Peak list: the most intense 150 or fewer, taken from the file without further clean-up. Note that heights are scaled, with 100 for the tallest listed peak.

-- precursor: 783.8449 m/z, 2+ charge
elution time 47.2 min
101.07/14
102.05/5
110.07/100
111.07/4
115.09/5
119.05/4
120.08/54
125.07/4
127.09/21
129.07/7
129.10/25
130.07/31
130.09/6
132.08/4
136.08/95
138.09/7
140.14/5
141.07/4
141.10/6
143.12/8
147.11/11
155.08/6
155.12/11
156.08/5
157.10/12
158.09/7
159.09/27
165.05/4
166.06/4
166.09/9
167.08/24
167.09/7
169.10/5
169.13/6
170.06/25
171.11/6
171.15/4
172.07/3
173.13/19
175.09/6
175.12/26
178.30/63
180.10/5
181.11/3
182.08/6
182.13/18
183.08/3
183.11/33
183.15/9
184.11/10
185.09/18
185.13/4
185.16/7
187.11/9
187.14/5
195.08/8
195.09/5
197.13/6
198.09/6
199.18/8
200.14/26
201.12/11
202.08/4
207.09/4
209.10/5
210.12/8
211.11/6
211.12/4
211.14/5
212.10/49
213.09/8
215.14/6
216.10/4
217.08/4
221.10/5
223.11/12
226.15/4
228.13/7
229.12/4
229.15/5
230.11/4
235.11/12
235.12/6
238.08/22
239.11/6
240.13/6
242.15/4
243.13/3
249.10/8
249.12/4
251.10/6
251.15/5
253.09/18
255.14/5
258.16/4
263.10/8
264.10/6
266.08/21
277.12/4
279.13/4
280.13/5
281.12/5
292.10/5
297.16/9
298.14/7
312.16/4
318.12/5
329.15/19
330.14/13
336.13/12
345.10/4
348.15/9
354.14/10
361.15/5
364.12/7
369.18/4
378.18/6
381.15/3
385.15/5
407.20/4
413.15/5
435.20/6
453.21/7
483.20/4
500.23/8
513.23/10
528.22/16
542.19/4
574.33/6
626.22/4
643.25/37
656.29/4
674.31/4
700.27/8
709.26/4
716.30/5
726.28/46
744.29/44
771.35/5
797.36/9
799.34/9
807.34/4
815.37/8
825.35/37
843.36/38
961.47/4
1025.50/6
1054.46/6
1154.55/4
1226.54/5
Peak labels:
m/z 166.09: y1 +F
m/z 329.15: y2 +Y
m/z 513.23: y4 +PS
m/z 263.10: b2 +DF
m/z 528.22: b4 +QH
m/z 643.25: b5 +D
m/z 744.29: b6 +T
m/z 843.36: b7 +V
m/z 1054.46: b9 +PN
m/z 626.22: b5-NH3
m/z 726.28: b6-H2O
m/z 825.35: b7-H2O
m/z 235.11: a2
m/z 500.23: a4
m/z 716.30: a6
m/z 815.37: a7
m/z 330.14: internal-PSY-H2O
m/z 336.13: internal-HDT-H2O
m/z 348.15: internal-PSY
m/z 354.14: internal-HDT
m/z 381.15: internal-QHD
m/z 453.21: internal-HDTV
m/z 101.07: immonium Q
m/z 110.07: immonium H
m/z 120.08: immonium F
m/z 136.08: immonium Y
m/z 111.07: immonium H iso1
Sequences that fit:
- DFQHDTVPNPSYF (confidence 99%)
Mods: none
Calculated monoisotopic mass: 1565.6787 Da
Mass error: -2.2 ppm
Backbone bonds with an ion: 8 of 12
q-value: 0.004
Protein's organism: Scylla paramamosain
Specificity: one end was not made by the enzyme
Residues the ladder does not order: D1-F2, Q3-H4, P8-N9, P10-S11

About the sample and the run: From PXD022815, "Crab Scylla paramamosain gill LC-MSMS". The sample was prepared from Scylla paramamosain. Digestion enzyme: trypsin. Instrument = Orbitrap Fusion Lumos; fragmentation = HCD.